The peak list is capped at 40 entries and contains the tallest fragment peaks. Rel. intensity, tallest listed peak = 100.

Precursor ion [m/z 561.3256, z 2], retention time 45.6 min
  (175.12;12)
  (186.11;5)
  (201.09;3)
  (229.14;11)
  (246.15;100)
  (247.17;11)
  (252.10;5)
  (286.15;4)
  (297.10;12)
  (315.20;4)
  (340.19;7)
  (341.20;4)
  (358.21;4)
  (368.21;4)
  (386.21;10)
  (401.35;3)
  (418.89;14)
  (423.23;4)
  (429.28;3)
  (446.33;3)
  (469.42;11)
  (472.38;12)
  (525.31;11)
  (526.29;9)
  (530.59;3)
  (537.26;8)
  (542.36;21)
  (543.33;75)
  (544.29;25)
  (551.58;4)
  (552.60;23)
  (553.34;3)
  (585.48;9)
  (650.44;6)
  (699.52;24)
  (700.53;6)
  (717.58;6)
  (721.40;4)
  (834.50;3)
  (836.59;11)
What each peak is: 175.12 = y1 +R, 401.35 = y3 +LL, 472.38 = y4 +A, 585.48 = y5 +I, 699.52 = y6 +N, 836.59 = y7 +H, 418.89 = y7^2, 469.42 = y8^2 +T, 286.15 = b3 +[+27.9949]-GVT, 423.23 = b4 +H, 537.26 = b5 +N, 650.44 = b6 +I, 721.40 = b7 +A, 834.50 = b8 +L, 552.60 = p-H2O^2, 700.53 = y6 13C
Suggested sequence: [+27.9949]-GVTHNIALLR (confidence 80%) / other (confidence 20%)

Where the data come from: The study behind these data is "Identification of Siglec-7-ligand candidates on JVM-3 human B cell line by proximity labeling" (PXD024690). The sample was obtained from Homo sapiens. Conditions of this sample: strain: JVM-3; material: cells; treatment: Siglec-7-Fc bait; extract: streptavidin pull-down of proximity-biotinylated proteins. The peptides result from digestion with trypsin. Acquisition: CID on LTQ Orbitrap Elite. Fragment m/z values are accurate only to about 0.5.